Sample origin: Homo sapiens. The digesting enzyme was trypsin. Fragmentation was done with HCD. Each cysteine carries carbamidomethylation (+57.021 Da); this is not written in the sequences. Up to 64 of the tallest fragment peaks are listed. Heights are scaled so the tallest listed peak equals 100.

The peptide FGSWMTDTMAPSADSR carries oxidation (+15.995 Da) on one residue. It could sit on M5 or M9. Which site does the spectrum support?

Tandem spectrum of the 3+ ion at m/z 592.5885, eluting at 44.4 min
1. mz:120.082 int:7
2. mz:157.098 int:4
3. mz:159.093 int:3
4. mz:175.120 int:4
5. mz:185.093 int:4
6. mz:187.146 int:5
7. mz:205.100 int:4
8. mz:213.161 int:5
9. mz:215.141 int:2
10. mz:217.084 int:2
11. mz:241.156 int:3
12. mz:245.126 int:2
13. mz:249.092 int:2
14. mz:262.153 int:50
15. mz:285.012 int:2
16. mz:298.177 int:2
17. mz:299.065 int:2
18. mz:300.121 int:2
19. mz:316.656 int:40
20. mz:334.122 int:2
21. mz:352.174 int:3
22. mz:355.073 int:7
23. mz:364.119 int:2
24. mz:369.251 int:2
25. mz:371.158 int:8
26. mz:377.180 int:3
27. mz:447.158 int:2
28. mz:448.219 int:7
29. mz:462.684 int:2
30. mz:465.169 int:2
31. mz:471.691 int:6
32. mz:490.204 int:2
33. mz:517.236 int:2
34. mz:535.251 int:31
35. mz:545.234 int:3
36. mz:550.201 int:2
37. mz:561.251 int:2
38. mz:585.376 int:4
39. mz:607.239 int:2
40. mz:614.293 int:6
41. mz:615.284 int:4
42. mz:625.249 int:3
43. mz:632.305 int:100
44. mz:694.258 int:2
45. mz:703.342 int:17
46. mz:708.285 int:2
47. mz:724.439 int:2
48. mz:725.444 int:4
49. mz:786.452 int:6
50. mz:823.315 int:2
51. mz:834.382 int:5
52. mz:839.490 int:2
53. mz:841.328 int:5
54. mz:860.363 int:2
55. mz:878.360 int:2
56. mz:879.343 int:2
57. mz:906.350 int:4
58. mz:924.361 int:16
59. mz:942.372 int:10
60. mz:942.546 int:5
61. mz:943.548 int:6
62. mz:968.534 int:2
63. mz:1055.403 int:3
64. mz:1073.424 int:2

M5 fits y8 at 834.382, b7 at 841.328 and b8 at 942.372; the alternative, M9, fails to. The peptide is FGSWM[Oxidation]TDTMAPSADSR; the site is M5.

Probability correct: 99%
Peak assignments: y1 (175.120) | y2 (262.153) | y3 (377.180) | y4 (448.219) | y5 (535.251) | y6 (632.305) | y6++ (316.656) | y7 (703.342) | y7++ (352.174) | y8 (834.382) | b2 (205.100) | b5 (625.249) | b7 (841.328) | b8 (942.372) | b9 (1073.424) | y2-NH3 (245.126) | y5-H2O (517.236) | y6-H2O (614.293) | y6-NH3 (615.284) | b5-CH4SO (561.251) | b5-H2O (607.239) | b6-H2O (708.285) | b7-H2O (823.315) | b8-H2O (924.361) | b9-H2O (1055.403) | int. PS-CO (157.098) | int. PS (185.093) | int. TD (217.084) | int. M[Oxidation]T (249.092) | int. WM[Oxidation] (334.122) | int. M[Oxidation]TD (364.119) | int. PSAD (371.158) | int. M[Oxidation]TDT (465.169) | int. WM[Oxidation]TD (550.201) | imm. F (120.082) | imm. W (159.093)